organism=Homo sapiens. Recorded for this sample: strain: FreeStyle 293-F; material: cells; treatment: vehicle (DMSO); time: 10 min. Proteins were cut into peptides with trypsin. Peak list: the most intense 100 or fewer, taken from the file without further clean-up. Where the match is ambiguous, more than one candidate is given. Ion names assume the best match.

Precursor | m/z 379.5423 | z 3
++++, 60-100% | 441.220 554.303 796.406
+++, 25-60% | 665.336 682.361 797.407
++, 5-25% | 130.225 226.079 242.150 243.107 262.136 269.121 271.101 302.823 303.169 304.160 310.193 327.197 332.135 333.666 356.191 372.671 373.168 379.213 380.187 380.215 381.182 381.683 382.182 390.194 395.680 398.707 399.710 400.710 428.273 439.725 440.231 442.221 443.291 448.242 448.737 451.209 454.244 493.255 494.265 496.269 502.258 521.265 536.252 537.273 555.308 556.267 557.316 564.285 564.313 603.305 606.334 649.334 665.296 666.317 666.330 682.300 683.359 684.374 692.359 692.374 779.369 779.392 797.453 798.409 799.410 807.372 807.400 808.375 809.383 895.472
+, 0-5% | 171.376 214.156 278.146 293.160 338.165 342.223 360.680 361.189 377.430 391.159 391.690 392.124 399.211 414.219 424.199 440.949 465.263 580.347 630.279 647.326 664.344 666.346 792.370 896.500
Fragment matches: 304.160 y2 +ER, 441.220 y3 +H, 554.303 y4 +L, 682.361 y5 +Q, 796.406 y6 +N, 398.707 y6^2+, 895.472 y7 +V, 448.242 y7^2+, 242.150 b2 +(cam)-AL, 424.199 y3-NH3, 537.273 y4-NH3, 664.344 y5-H2O, 665.336 y5-NH3, 390.194 y6-NH3^2+, 439.725 y7-NH3^2+, 496.269 y8-NH3^2+, 214.156 a2, 243.107 NQ internal, 356.191 NQL internal, 493.255 NQLH internal, 399.211 y6^2+ iso1, 442.221 y3 iso1, 555.308 y4 iso1, 683.359 y5 iso1, 797.407 y6 iso1, 798.409 y6 iso2, 799.410 y6 iso3
Candidate: (cam)-ALVNQLHER 70%
Observed mass: 1135.605 Da